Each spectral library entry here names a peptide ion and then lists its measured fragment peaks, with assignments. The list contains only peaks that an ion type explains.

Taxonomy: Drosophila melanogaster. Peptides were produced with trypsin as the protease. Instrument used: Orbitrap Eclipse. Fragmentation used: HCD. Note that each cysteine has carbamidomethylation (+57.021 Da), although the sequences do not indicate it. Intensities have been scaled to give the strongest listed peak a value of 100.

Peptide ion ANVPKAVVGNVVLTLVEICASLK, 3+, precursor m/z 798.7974
- 919.4883 (100.0) y8
- 950.5380 (71.7) b10
- 525.3079 (65.3) b11(2+)
- 1133.6196 (60.4) y10
- 820.4221 (60.4) y7
- 1049.6064 (56.6) b11
- 1246.7048 (46.9) y11
- 1032.5732 (44.5) y9
- 475.7733 (35.0) b10(2+)
- 574.8420 (30.6) b12(2+)
- 691.3788 (28.6) y6
- 186.0868 (25.8) b2
- 285.1554 (23.5) b3
- 578.2966 (22.9) y5
- 215.1387 (22.1) int(LT)
- 201.1226 (19.6) y4-NH3(2+)
- 1345.7701 (19.5) y12
- 672.9011 (18.8) b14-H2O(2+)
- 1148.6720 (18.4) b12
- 296.1964 (18.2) int(VLT-H2O)
- 347.2275 (16.3) y3
- 933.5135 (12.3) b10-NH3
- 631.3802 (11.9) b13(2+)
- 418.2652 (10.5) y4
- 260.1972 (10.0) y2
- 836.5029 (9.6) b9
- 272.1606 (9.6) int(ASL)
- 495.3265 (9.2) int(PKAVV)
- 779.4705 (8.3) b8
- 680.4062 (8.2) b7
- 729.4444 (8.1) b15-H2O(2+)
- 187.1441 (7.2) int(LT-CO)
- 229.1177 (7.0) int(VE)
- 314.2063 (7.0) int(VLT)
- 226.1551 (7.0) int(PK)
- 197.1285 (7.0) int(VP)
Certainty: very strong

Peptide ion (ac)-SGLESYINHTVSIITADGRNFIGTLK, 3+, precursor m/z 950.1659
- 300.1553 (100.0) b3
- 1211.1501 (80.1) y22(2+) iso1
- 1029.0564 (64.8) y19(2+)
- 272.1607 (57.8) a3
- 429.1972 (54.0) b4
- 1275.6710 (53.9) y12-NH3
- 1085.6003 (53.1) y20(2+)
- 1292.6934 (49.0) y12
- 498.2187 (46.8) b5-H2O
- 1210.6458 (41.4) y22(2+)
- 503.2955 (40.8) y9(2+)
- 661.2821 (40.6) b6-H2O
- 516.2284 (34.2) b5
- 972.0363 (32.6) y18(2+)
- 1005.5812 (32.5) y9
- 1167.1277 (25.3) y21(2+)
- 1405.7809 (25.0) y13
- 418.2662 (24.7) y4
- 1606.8958 (24.1) y15 iso1
- 260.1969 (23.9) y2
- 1275.1733 (22.8) y23(2+)
- 944.1628 (22.5) p-H2O(3+)
- 1266.6677 (21.7) y23-NH3(2+)
- 1202.1392 (21.6) y22-NH3(2+)
- 1605.8938 (21.1) y15
- 1330.6272 (19.7) b12
- 903.5098 (18.7) y17(2+)
- 1020.5481 (17.1) y19-NH3(2+)
- 1191.6422 (16.9) y11
- 803.4487 (16.5) y15(2+)
- 1286.1472 (15.6) b24-H2O(2+)
- 1806.0167 (14.5) y17
- 1077.0948 (14.4) y20-NH3(2+)
- 1244.6127 (14.4) b23(2+)
- 1295.1497 (14.4) b24(2+)
- 1443.7073 (13.8) b13
- 411.1877 (13.2) b4-H2O
- 1120.6075 (12.6) y10
Certainty: very strong

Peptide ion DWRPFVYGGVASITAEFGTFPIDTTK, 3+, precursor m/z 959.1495
- 674.3708 (100.0) y6
- 979.5075 (58.1) y9
- 1126.5757 (46.9) y10
- 1078.5083 (44.4) b9
- 821.4389 (37.8) y7
- 1317.6359 (31.1) b12-H2O
- 1249.6173 (25.4) b11 iso1
- 464.2345 (23.6) y4
- 1177.5767 (23.3) b10
- 1255.6190 (23.1) y11
- 1326.6548 (23.0) y12
- 1335.6466 (22.5) b12
- 1428.7091 (21.1) y13 iso1
- 1427.7051 (20.0) y13
- 922.4851 (19.4) y8
- 1248.6138 (19.2) b11
- 159.0913 (18.0) immonium W
- 801.4032 (16.8) b6
- 1448.7305 (16.8) b13
- 458.2137 (16.0) b3
- 964.4680 (14.5) b7
- 539.7577 (14.3) b9(2+)
- 326.1704 (13.8) int(PID)
- 589.2920 (13.1) b10(2+)
- 624.8116 (12.8) b11(2+)
- 349.2072 (12.4) y3
- 173.0917 (12.0) int(TA)
- 659.3204 (10.5) b12-H2O(2+)
- 1420.7324 (10.2) a13
- 668.8288 (9.6) b12(2+) iso1
- 1237.6030 (9.2) y11-H2O
- 1021.4865 (9.1) b8
- 668.3266 (9.1) b12(2+)
- 1149.5759 (9.0) a10
- 1220.6156 (8.9) a11
- 775.3919 (8.8) b14(2+)
- 201.0864 (8.7) int(AE)
- 961.4984 (8.5) y9-H2O
- 248.1599 (8.0) y2
- 215.1388 (7.2) int(IT)
- 245.1275 (7.2) int(PF)
- 1549.7830 (6.9) b14
Certainty: very strong

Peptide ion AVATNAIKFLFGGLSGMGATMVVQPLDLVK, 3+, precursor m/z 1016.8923
- 684.4280 (100.0) y6
- 911.5541 (70.1) y8
- 1010.6224 (54.4) y9
- 795.4620 (38.6) y7-NH3
- 1242.7085 (34.7) y11
- 1370.7678 (32.3) y13
- 1141.6617 (30.6) y10
- 528.2773 (24.5) b6
- 1029.6061 (22.5) b10
- 326.1703 (21.5) int(PLD)
- 812.4863 (20.9) y7
- 641.3610 (17.4) b7
- 1176.6707 (17.2) b11
- 439.2552 (17.1) int(PLDL)
- 794.4756 (15.6) y7-H2O
- 1313.7455 (14.6) y12
- 171.1126 (14.3) b2
- 1290.7191 (13.4) b13
- 1403.8049 (12.8) b14
- 359.2656 (11.1) y3
- 916.5222 (10.6) b9
- 511.2517 (8.8) b6-NH3
- 474.2912 (8.8) y4
- 1490.8353 (8.6) b15
- 246.1809 (8.5) y2
- 343.1964 (8.3) b4
- 624.3382 (7.6) b7-NH3
- 538.3223 (7.4) int(PLDLV)
- 332.1638 (7.3) int(TMV)
- 358.1721 (7.2) int(ATNA)
- 510.2666 (7.0) b6-H2O
- 242.1488 (6.9) b3
- 457.2398 (6.8) b5
- 403.1993 (6.4) int(ATMV)
- 287.1353 (6.3) int(ATN)
- 233.0952 (5.8) int(TM)
- 774.4307 (5.7) b16(2+)
- 623.3493 (5.2) b7-H2O
- 315.1667 (5.1) int(GGLS)
- 1352.7699 (4.9) y13-H2O
- 1645.8502 (4.8) y16
Certainty: very strong

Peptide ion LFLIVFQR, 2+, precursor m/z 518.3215
- 775.4803 (100.0) y6
- 233.1646 (70.2) a2
- 549.3137 (61.7) y4
- 662.3970 (60.7) y5
- 261.1598 (59.3) b2
- 120.0806 (40.2) immonium F
- 450.2451 (18.2) y3
- 922.5469 (18.1) y7
- 374.2440 (16.8) b3
- 199.1802 (11.6) int(LI-CO)
- 175.1186 (9.7) y1
- 227.1748 (6.4) int(LI)
- 433.2187 (5.3) y3-NH3
- 286.1511 (5.1) y2-NH3
- 276.1345 (4.1) int(FQ)
- 303.1777 (2.6) y2
Certainty: very strong